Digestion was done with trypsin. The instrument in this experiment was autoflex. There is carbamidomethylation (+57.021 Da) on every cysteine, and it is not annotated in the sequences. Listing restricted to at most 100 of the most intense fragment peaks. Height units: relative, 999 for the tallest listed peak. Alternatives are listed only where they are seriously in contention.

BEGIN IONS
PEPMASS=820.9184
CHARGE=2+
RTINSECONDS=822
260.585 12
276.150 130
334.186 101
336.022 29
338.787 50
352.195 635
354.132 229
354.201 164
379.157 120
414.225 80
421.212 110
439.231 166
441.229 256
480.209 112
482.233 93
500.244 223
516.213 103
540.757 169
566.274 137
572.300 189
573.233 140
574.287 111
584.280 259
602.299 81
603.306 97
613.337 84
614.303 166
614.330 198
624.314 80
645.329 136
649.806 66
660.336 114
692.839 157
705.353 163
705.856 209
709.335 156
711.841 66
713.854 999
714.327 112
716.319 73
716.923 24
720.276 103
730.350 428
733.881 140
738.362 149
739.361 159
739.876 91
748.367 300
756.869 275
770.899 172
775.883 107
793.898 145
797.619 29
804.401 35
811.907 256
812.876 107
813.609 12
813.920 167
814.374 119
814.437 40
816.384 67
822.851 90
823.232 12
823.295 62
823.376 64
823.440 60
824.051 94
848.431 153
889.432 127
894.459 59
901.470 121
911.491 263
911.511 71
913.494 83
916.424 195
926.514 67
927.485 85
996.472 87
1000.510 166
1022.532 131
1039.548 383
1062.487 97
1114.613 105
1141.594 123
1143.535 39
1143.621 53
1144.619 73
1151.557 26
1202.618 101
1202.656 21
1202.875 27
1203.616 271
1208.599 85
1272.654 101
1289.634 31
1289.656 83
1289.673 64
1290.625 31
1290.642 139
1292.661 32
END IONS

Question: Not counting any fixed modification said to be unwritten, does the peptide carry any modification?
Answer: No, none.

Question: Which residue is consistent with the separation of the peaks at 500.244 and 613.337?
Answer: Here the gap is 113.093, a match for leucine or isoleucine (L/I) with its residue mass of 113.084.

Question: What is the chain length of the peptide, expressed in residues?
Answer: The peptide is 14 residues long.

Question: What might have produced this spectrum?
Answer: TIHSYQGQIISHEK - almost certain, 99%

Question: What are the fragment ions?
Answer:
mz,ion
334.186,b3-H2O
352.195,b3
421.212,b4-H2O
439.231,b4
482.233,y4-H2O
500.244,y4
584.280,b5-H2O
602.299,b5
613.337,y5
645.329,y11 2+
705.353,y12-NH3 2+
705.856,y12-NH3 2+ 13C
713.854,y12 2+
730.350,b6
739.361,b13-NH3 2+
811.907,precursor-H2O 2+
894.459,y8-NH3
911.491,y8
1022.532,y9-NH3
1039.548,y9
1141.594,b10
1202.618,y10
1289.656,y11

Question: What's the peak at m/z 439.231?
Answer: The peak at m/z 439.231 is the ion b4, which here means the first 4 residues (TIHS), charge 1+.

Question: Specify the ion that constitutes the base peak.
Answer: The ion observed at m/z 713.854 is y12 2+. It represents the last 12 residues (HSYQGQIISHEK), charge 2+.